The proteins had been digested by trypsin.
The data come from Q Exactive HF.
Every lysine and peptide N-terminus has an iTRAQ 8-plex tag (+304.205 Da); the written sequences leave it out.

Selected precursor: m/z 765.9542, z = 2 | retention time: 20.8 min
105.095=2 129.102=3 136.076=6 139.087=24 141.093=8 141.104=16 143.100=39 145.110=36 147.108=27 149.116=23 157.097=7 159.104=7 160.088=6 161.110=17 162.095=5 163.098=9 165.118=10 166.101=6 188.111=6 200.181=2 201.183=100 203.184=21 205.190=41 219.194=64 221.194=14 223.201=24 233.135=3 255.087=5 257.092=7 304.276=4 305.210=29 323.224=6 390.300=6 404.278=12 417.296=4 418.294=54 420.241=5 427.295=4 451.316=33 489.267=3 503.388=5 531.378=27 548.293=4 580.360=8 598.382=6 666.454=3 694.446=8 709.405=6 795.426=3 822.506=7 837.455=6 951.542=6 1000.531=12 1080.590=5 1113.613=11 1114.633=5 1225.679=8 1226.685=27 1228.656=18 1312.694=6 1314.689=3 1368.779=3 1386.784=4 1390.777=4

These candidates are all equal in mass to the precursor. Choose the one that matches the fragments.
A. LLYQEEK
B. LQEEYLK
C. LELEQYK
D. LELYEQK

LLYQEEK, listed as A.

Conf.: 99%
Identified fragments: 136.076 imm. Y, 390.300 a1, 418.294 b1, 451.316 y1, 503.388 a2, 531.378 b2, 548.293 y6-18^2+, 580.360 y2, 666.454 a3, 694.446 b3, 709.405 y3, 822.506 b4, 837.455 y4, 951.542 b5, 1000.531 y5, 1080.590 b6, 1113.613 y6